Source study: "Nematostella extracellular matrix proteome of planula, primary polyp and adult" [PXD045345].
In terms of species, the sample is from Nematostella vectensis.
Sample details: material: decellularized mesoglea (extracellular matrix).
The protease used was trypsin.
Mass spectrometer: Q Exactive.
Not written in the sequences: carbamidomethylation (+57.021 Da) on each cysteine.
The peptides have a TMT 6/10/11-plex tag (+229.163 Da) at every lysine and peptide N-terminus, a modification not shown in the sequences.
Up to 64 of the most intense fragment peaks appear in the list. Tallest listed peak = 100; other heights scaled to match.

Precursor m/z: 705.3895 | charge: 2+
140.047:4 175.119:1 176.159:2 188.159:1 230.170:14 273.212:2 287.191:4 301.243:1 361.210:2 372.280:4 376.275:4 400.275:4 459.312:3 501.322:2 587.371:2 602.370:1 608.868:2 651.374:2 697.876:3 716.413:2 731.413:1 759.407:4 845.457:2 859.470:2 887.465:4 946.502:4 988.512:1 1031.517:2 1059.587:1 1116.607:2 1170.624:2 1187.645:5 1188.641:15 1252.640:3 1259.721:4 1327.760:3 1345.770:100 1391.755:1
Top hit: GITEEQM(ox)K 0.90
PTMs: oxidation on M7
Calculated monoisotopic mass: 1408.7638 Da
Explained intensity: 27%
Backbone bonds with an ion: 6 of 7
Precursor neutral mass: 1408.764 Da
Annotated peaks: 230.170 = intact tag, 400.275 = b2, 759.407 = b5, 946.502 = y6-CH4SO, 376.275 = y1, 372.280 = a2, 887.465 = b6, 287.191 = b1, 459.312 = y2-CH4SO, 859.470 = a6, 501.322 = b3, 716.413 = y4-CH4SO, 587.371 = y3-CH4SO, 651.374 = y3, 845.457 = y5-CH4SO, 731.413 = a5, 1059.587 = y7-CH4SO